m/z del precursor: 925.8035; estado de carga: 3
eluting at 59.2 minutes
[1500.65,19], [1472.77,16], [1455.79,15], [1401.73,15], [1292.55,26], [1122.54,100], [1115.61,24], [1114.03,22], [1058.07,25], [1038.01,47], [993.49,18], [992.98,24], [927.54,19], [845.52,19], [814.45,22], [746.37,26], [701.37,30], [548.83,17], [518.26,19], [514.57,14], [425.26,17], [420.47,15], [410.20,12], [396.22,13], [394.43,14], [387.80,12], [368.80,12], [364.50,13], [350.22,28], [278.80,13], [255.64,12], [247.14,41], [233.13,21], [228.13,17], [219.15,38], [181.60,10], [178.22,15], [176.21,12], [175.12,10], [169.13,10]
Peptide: FVVENLNADSDVAGTQTSLIFEHLR
Chance of being right: 0.90
Calculated mass: 2774.3875 Da | Share of listed intensity explained: 29% | Protein: HTH-type transcriptional regulator AldR (aldR, A0QVQ9) | Organism: Mycolicibacterium smegmatis
Assignments:
[1500.65,19] ?, [1472.77,16] y13, [1455.79,15] ?, [1401.73,15] y12, [1292.55,26] ?, [1122.54,100] ?, [1115.61,24] y9, [1114.03,22] ?, [1058.07,25] ?, [1038.01,47] ?, [993.49,18] ?, [992.98,24] ?, [927.54,19] y7, [845.52,19] ?, [814.45,22] y6, [746.37,26] ?, [701.37,30] y5, [548.83,17] ?, [518.26,19] ?, [514.57,14] ?, [425.26,17] y3, [420.47,15] ?, [410.20,12] ?, [396.22,13] ?, [394.43,14] ?, [387.80,12] ?, [368.80,12] ?, [364.50,13] ?, [350.22,28] ?, [278.80,13] ?, [255.64,12] ?, [247.14,41] b2, [233.13,21] ?, [228.13,17] internal VAG, [219.15,38] a2, [181.60,10] ?, [178.22,15] ?, [176.21,12] ?, [175.12,10] y1, [169.13,10] ?

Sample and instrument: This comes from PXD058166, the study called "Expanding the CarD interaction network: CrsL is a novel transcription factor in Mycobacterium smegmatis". The sample analysed here came from Mycolicibacterium smegmatis. Experimental condition: material: cells; genotype: ApeB-FLAG; treatment: anhydrotetracycline induction; dose: 10 ng/mL anhydrotetracycline; time: stationary phase (24 h); medium: Middlebrook 7H9 with 0.2% glycerol and 0.05% Tween 80; extract: anti-FLAG immunoprecipitation eluate. Proteolytic enzyme: trypsin. Fragmentation by HCD; spectra measured on Orbitrap Fusion Lumos.